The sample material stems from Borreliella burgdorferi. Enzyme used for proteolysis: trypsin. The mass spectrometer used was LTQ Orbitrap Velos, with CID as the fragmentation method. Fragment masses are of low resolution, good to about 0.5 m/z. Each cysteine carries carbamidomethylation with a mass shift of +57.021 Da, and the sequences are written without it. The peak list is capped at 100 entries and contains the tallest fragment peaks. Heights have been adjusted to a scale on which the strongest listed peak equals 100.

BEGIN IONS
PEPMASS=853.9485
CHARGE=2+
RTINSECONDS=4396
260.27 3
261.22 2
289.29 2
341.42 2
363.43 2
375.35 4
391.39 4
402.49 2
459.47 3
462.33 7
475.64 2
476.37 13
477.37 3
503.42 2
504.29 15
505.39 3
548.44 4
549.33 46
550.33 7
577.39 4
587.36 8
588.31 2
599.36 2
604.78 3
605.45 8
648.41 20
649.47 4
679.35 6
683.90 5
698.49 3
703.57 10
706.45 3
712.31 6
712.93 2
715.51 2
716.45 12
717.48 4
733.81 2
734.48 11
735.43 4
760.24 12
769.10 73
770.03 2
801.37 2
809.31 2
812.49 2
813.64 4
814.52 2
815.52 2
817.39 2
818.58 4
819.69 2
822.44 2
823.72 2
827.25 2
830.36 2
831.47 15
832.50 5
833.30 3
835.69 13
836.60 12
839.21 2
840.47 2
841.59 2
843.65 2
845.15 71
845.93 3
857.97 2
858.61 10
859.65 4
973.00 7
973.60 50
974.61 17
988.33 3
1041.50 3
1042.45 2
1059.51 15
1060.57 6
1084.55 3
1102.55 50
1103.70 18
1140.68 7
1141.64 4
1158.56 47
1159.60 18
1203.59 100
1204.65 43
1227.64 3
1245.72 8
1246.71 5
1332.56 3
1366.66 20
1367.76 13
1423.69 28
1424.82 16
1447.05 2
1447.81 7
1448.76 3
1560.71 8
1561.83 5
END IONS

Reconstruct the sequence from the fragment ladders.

The 2+ precursor ion, m/z 853.9485, has neutral mass 1705.882 Da.

y ions in order from the C-terminus, measured from water plus a proton (19.018):
y2 260.27: +241.25 = a gap (could be K/Q + L/I, in either order)
y3 375.35: +115.08 = D
y4 462.33: +86.98 = S
y5 549.33: +87.00 = S
y6 648.41: +99.08 = V
y8 858.61: +210.20 = a gap (could be L/I + P, in either order)
y9 973.60: +114.99 = D
y10 1102.55: +128.95 = E
y11 1203.59: +101.04 = T
y12 1366.66: +163.07 = Y
y13 1423.69: +57.03 = G
The last y ion falls 283.20 short of MH+, which corresponds to a gap (could be P + W, in either order)

The b-ion series, read from the N-terminus, with a start of 1.007 (one proton):
b? 504.29: +503.28 = a stretch that the mass alone does not identify
b? 605.45: +101.16 = T
b? 734.48: +129.03 = E
b? 1059.51: +325.03 = a stretch that the mass alone does not identify
b? 1158.56: +99.05 = V
b? 1245.72: +87.16 = S
b? 1332.56: +86.84 = S
b? 1447.81: +115.25 = D
b? 1560.71: +112.90 = L/I
From the end of the b ladder to the whole peptide (MH+, less water): 128.17 = K/Q

Together the steps give [gap 283.20]GYTED[gap 210.20]VSSDL(K/Q), with each open stretch written as its mass. L stands for leucine or isoleucine, which have the same mass.

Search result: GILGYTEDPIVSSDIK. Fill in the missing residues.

Gap 283.20 -> GIL (283.190)
Gap 210.20 -> PI (210.137)
The peptide's calculated mass is 1705.877 Da.

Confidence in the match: secure
Fragment annotation: 260.27 [y2], 375.35 [y3], 462.33 [y4], 549.33 [y5], 648.41 [y6], 858.61 [y8], 973.60 [y9], 1102.55 [y10], 1203.59 [y11], 1366.66 [y12], 683.90 [y12++], 1423.69 [y13], 712.31 [y13++], 769.10 [y14++], 504.29 [b5], 605.45 [b6], 734.48 [b7], 1059.51 [b10], 1158.56 [b11], 1245.72 [b12], 1332.56 [b13], 1447.81 [b14], 1560.71 [b15], 840.47 [y8-H2O], 1084.55 [y10-H2O], 703.57 [y13-H2O++], 587.36 [b6-H2O], 716.45 [b7-H2O], 831.47 [b8-H2O], 1041.50 [b10-H2O], 1140.68 [b11-H2O], 1227.64 [b12-H2O], 476.37 [a5], 577.39 [a6], 706.45 [a7], 845.15 [precursor-H2O++], 505.39 [b5 13C], 550.33 [y5 13C], 649.47 [y6 13C], 717.48 [b7-H2O 13C], 735.43 [b7 13C], 832.50 [b8-H2O 13C], 859.65 [y8 13C], 974.61 [y9 13C], 1042.45 [b10-H2O 13C], 1060.57 [b10 13C], 1103.70 [y10 13C], 1141.64 [b11-H2O 13C], 1159.60 [b11 13C], 1204.65 [y11 13C], 1246.71 [b12 13C], 1367.76 [y12 13C], 1424.82 [y13 13C], 1448.76 [b14 13C], 1561.83 [b15 13C]